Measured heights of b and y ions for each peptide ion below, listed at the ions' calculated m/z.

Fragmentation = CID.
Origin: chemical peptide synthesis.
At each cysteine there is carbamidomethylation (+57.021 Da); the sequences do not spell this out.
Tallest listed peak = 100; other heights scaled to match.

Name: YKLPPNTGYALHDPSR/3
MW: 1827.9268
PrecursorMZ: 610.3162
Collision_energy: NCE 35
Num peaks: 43
175.119 1 y1
180.106 1 y3(2+)
203.128 1 b3(2+)
251.655 1 b4(2+)
262.151 1 y2
292.166 16 b2
300.181 1 b5(2+)
306.148 1 y5(2+)
357.203 2 b6(2+)
359.204 15 y3
362.690 1 y6(2+)
398.209 1 y7(2+)
405.250 24 b3
436.237 2 b8(2+)
474.231 5 y4
502.302 2 b4
508.251 2 y9(2+)
517.769 4 b9(2+)
553.287 3 b10(2+)
599.355 6 b5
615.797 1 y11(2+)
664.323 5 y12(2+)
678.359 4 b12(2+)
712.849 100 y13(2+)
713.398 86 b6
724.374 3 y6
735.872 13 b13(2+)
769.392 95 y14(2+)
784.399 4 b14(2+)
795.411 2 y7
814.446 3 b7
827.915 2 b15(2+)
833.439 2 y15(2+)
871.467 1 b8
958.474 1 y8
1015.496 1 y9
1034.531 1 b9
1105.568 1 b10
1116.543 1 y10
1218.652 1 b11
1230.586 1 y11
1327.639 1 y12
1537.776 1 y14

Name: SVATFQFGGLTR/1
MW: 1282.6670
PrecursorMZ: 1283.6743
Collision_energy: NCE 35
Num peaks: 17
359.193 1 b4
389.251 7 y3
446.272 24 y4
503.294 46 y5
506.261 17 b5
634.320 18 b6
650.362 73 y6
778.421 47 y7
781.388 26 b7
838.409 10 b8
895.431 17 b9
925.489 100 y8
1008.515 40 b10
1026.537 61 y9
1097.574 62 y10
1109.563 22 b11
1196.642 22 y11

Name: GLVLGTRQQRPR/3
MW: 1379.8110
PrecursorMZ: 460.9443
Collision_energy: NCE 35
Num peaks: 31
136.589 1 y2(2+)
171.113 15 b2
175.119 3 y1
214.640 1 y3(2+)
270.181 24 b3
272.172 6 y2
278.669 1 y4(2+)
342.699 1 y5(2+)
349.221 1 b7(2+)
383.265 2 b4
413.251 1 b8(2+)
420.749 3 y6(2+)
428.273 3 y3
440.287 16 b5
471.273 7 y7(2+)
477.280 1 b9(2+)
541.334 1 b6
555.331 6 b10(2+)
556.326 100 y9(2+)
556.331 100 y4
603.857 3 b11(2+)
605.860 75 y10(2+)
662.402 1 y11(2+)
684.390 2 y5
697.436 1 b7
825.494 1 b8
840.491 1 y6
941.539 1 y7
953.553 1 b9
998.560 1 y8
1109.654 1 b10

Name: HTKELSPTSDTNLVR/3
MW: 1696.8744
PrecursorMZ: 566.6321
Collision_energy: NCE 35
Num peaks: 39
175.119 2 y1
184.108 1 b3(2+)
239.114 3 b2
251.161 1 y4(2+)
274.187 3 y2
301.685 1 y5(2+)
305.171 1 b5(2+)
348.687 5 b6(2+)
367.209 1 b3
387.271 5 y3
397.214 5 b7(2+)
402.714 1 y7(2+)
447.738 11 b8(2+)
453.238 1 y8(2+)
491.254 5 b9(2+)
496.251 3 b4
501.764 100 y9(2+)
545.280 15 y10(2+)
548.767 36 b10(2+)
599.291 5 b11(2+)
601.822 1 y11(2+)
602.362 23 y5
609.336 5 b5
656.312 4 b12(2+)
666.344 1 y12(2+)
696.367 36 b6
712.854 4 b13(2+)
717.389 15 y6
730.391 4 y13(2+)
762.389 5 b14(2+)
780.915 17 y14(2+)
804.421 34 y7
894.468 2 b8
905.469 13 y8
981.500 1 b9
1002.521 10 y9
1089.553 1 y10
1202.638 1 y11
1331.680 1 y12

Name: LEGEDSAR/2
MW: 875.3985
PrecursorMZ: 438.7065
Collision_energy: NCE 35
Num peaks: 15
175.119 3 y1
243.134 39 b2
246.156 1 y2
289.132 1 y5(2+)
300.155 2 b3
317.643 1 y6(2+)
333.188 5 y3
382.164 2 y7(2+)
448.215 8 y4
544.225 4 b5
577.258 4 y5
631.257 1 b6
634.279 100 y6
702.294 2 b7
763.322 7 y7

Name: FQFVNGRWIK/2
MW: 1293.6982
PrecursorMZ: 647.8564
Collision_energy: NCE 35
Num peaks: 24
260.197 5 y2
276.134 54 b2
330.203 2 y5(2+)
387.224 4 y6(2+)
423.203 30 b3
425.222 1 b7(2+)
436.759 3 y7(2+)
446.276 8 y3
510.293 62 y8(2+)
518.262 10 b8(2+)
522.271 6 b4
574.322 24 y9(2+)
574.804 24 b9(2+)
602.377 8 y4
636.314 4 b5
659.399 17 y5
693.336 1 b6
773.442 62 y6
849.437 13 b7
872.510 51 y7
1019.578 100 y8
1035.516 23 b8
1147.637 3 y9
1148.600 57 b9

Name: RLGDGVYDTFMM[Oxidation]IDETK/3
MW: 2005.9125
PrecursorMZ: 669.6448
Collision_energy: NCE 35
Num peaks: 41
189.105 1 y3(2+)
221.624 1 b4(2+)
248.160 23 y2
270.192 1 b2
327.214 3 b3
376.678 5 y6(2+)
377.203 24 y3
381.201 7 b7(2+)
438.714 7 b8(2+)
442.199 37 y7(2+)
442.241 37 b4
489.238 39 b9(2+)
492.230 70 y4
499.262 7 b5
515.733 28 y8(2+)
562.772 43 b10(2+)
566.257 12 y9(2+)
598.331 53 b6
605.314 51 y5
623.770 22 y10(2+)
628.292 28 b11(2+)
701.810 41 b12(2+)
705.302 11 y11(2+)
752.349 34 y6
758.352 98 b13(2+)
761.394 32 b7
815.866 75 b14(2+)
840.860 2 y14(2+)
876.421 20 b8
880.387 95 b15(2+)
883.390 100 y7
930.911 91 b16(2+)
977.469 24 b9
1030.458 23 y8
1124.537 14 b10
1131.506 8 y9
1246.533 5 y10
1255.578 2 b11
1402.613 1 b12
1409.596 1 y11
1515.697 1 b13

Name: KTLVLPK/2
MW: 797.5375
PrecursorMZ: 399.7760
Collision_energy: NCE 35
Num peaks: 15
147.113 4 y1
230.150 3 b2
244.166 24 y2
278.197 1 b5(2+)
285.205 1 y5(2+)
326.723 2 b6(2+)
335.729 1 y6(2+)
343.234 1 b3
357.250 8 y3
442.302 4 b4
456.318 7 y4
555.386 18 b5
569.402 32 y5
652.439 14 b6
670.450 100 y6

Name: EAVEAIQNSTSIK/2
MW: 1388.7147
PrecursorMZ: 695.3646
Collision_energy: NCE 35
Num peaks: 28
201.087 1 b2
260.197 5 y2
300.155 12 b3
325.179 1 y6(2+)
347.229 14 y3
389.209 1 y7(2+)
429.198 10 b4
445.751 1 y8(2+)
448.277 17 y4
481.269 1 y9(2+)
500.235 17 b5
535.309 19 y5
545.791 15 y10(2+)
595.325 52 y11(2+)
613.319 34 b6
630.843 2 y12(2+)
649.352 50 y6
741.378 18 b7
777.410 100 y7
855.421 7 b8
890.494 56 y8
942.453 10 b9
961.531 47 y9
1043.500 7 b10
1090.574 35 y10
1130.532 3 b11
1189.642 3 y11
1243.616 9 b12

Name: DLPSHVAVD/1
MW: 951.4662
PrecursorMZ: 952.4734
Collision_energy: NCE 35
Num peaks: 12
304.150 1 y3
326.171 1 b3
403.219 1 y4
413.203 1 b4
540.278 4 y5
550.262 8 b5
627.310 1 y6
649.330 48 b6
720.367 34 b7
724.362 30 y7
819.436 100 b8
837.446 27 y8

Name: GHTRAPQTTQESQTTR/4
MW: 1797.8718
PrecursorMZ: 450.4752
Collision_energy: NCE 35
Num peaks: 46
175.096 1 b5(3+)
175.119 1 y1
189.111 1 y3(2+)
195.088 1 b2
207.447 1 b6(3+)
226.622 1 b4(2+)
250.133 1 b7(3+)
253.140 4 y4(2+)
262.140 1 b5(2+)
276.167 5 y2
296.135 1 b3
296.656 8 y5(2+)
317.498 1 b9(3+)
360.184 4 b10(3+)
361.177 2 y6(2+)
374.696 1 b7(2+)
377.214 29 y3
403.199 37 b11(3+)
432.209 100 b12(3+)
452.236 1 b4
474.896 12 b13(3+)
475.731 10 y8(2+)
475.744 10 b9(2+)
501.922 1 y13(3+)
505.273 34 y4
508.578 9 b14(3+)
535.604 1 y14(3+)
539.773 27 b10(2+)
542.261 1 b15(3+)
581.291 1 y15(3+)
590.284 1 y10(2+)
592.305 9 y5
604.294 60 b11(2+)
638.810 5 y11(2+)
647.810 10 b12(2+)
674.329 1 y12(2+)
711.840 2 b13(2+)
721.348 3 y6
748.385 1 b7
802.903 1 y14(2+)
812.887 1 b15(2+)
849.406 1 y7
849.433 1 b8
950.454 1 y8
950.480 1 b9
1207.581 1 b11

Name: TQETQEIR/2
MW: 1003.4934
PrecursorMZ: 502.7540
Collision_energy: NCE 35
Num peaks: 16
175.119 20 y1
230.114 22 b2
273.156 1 y4(2+)
288.203 10 y2
323.680 1 y5(2+)
359.156 8 b3
388.201 10 y6(2+)
417.246 9 y3
452.230 8 y7(2+)
460.204 46 b4
545.304 8 y4
588.262 1 b5
646.352 19 y5
717.305 9 b6
775.394 100 y6
830.389 10 b7